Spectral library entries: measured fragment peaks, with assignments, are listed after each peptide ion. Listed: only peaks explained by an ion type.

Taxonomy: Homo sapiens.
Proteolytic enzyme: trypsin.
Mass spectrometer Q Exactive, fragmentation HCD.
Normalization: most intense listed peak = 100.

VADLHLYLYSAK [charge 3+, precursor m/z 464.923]
110.072 (100) [imm(H)]
129.103 (59) [y1-H2O]
130.087 (44) [y1-NH3]
136.076 (40) [imm(Y)]
143.118 (53) [a2]
147.113 (52) [y1]
171.113 (22) [b2]
200.140 (7) [y2-H2O]
201.124 (16) [y2-NH3]
218.150 (30) [y2]
223.156 (24) [internal-LH-CO]
249.160 (9) [internal-LY-CO]
251.151 (46) [internal-LH]
277.155 (15) [internal-LY]
305.182 (39) [y3]
364.234 (9) [internal-LHL]
366.178 (24) [internal-DLH]
414.215 (6) [internal-HLY]
437.215 (25) [internal-ADLH]
468.247 (25) [y4]
479.261 (7) [internal-DLHL]
497.773 (49) [y8^2]
554.316 (17) [y9^2]
581.332 (15) [y5]
647.346 (19) [y11^2]
744.395 (43) [y6]
857.479 (50) [y7]
994.540 (8) [y8]
Estimated confidence: confident

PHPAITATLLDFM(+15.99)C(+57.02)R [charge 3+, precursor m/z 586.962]
110.072 (92) [imm(H)]
120.081 (85) [imm(F)]
169.097 (28) [internal-PA]
175.119 (50) [y1]
187.145 (88) [internal-IT-CO]
207.124 (21) [a2]
215.139 (31) [internal-IT]
235.119 (100) [b2]
282.182 (19) [internal-PAI]
335.150 (25) [y2]
335.688 (17) [b7-H2O^2]
386.212 (50) [b8-H2O^2]
403.209 (19) [b4]
482.187 (19) [y3]
516.296 (29) [b5]
565.257 (62) [y4-CH4SO]
629.255 (44) [y4]
680.284 (90) [y5-CH4SO]
744.283 (84) [y5]
771.417 (57) [b8-H2O]
789.428 (32) [b8]
793.368 (50) [y6-CH4SO]
857.367 (43) [y6]
Estimated confidence: confident

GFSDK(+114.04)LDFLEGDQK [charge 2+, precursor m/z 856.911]
101.072 (34) [imm(Q)]
120.081 (55) [imm(F)]
129.103 (47) [y1-H2O]
130.087 (18) [y1-NH3]
147.113 (35) [y1]
177.103 (95) [a2]
205.097 (53) [b2]
257.161 (47) [y2-H2O]
258.145 (85) [y2-NH3]
275.172 (82) [y2]
358.173 (15) [internal-DK(+114.04)]
390.199 (18) [y3]
427.194 (15) [internal-SDK(+114.04)-H2O]
445.205 (44) [internal-SDK(+114.04)]
447.221 (92) [y4]
471.257 (19) [internal-DK(+114.04)L]
576.265 (65) [y5]
649.295 (18) [b5]
689.349 (48) [y6]
836.417 (54) [y7]
951.444 (100) [y8]
1064.529 (71) [y9]
Estimated confidence: confident

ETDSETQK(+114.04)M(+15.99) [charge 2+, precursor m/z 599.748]
102.056 (17) [a1]
166.054 (78) [y1]
175.072 (24) [internal-DS-CO]
185.056 (10) [internal-DS-H2O]
199.072 (37) [internal-TD-H2O]
203.067 (8) [internal-DS]
203.103 (24) [a2]
213.087 (45) [b2-H2O]
217.082 (28) [internal-TD]
230.114 (7) [internal-TQ]
231.098 (12) [b2]
328.115 (13) [b3-H2O]
344.193 (16) [y2-CH4SO]
408.192 (100) [y2]
415.147 (28) [b4-H2O]
472.253 (30) [y3-CH4SO]
518.240 (9) [y3-H2O]
519.224 (16) [y3-NH3]
536.251 (9) [y3]
637.299 (26) [y4]
645.237 (7) [b6-H2O]
Estimated confidence: confident

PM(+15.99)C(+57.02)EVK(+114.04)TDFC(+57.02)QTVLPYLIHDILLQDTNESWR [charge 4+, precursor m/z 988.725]
110.072 (46) [imm(H)]
120.081 (65) [imm(F)]
133.044 (28) [imm(C(cam))]
136.076 (18) [imm(Y)]
175.119 (33) [y1]
181.098 (19) [b2-CH4SO]
233.129 (18) [internal-PY-CO]
245.096 (74) [b2]
253.094 (18) [internal-HD]
261.124 (39) [internal-PY]
289.097 (29) [internal-C(+57.02)Q]
308.107 (18) [internal-FC(+57.02)]
366.179 (18) [internal-IHD]
374.209 (66) [internal-LPY]
405.127 (18) [b3]
448.232 (27) [y3]
479.262 (18) [internal-LIHD]
487.293 (26) [internal-LPYL]
534.171 (51) [b4]
569.241 (19) [b5-CH4SO]
633.239 (100) [b5]
739.381 (25) [internal-PYLIHD]
792.367 (56) [y6]
813.901 (29) [y13^2]
875.380 (23) [b6]
907.394 (44) [y7]
1035.452 (60) [y8]
1057.043 (90) [y17^2]
1113.587 (33) [y18^2]
1148.537 (57) [y9]
1213.647 (27) [y20^2]
1261.623 (47) [y10]
1374.708 (22) [y11]
1489.734 (40) [y12]
1626.793 (39) [y13]
Estimated confidence: probable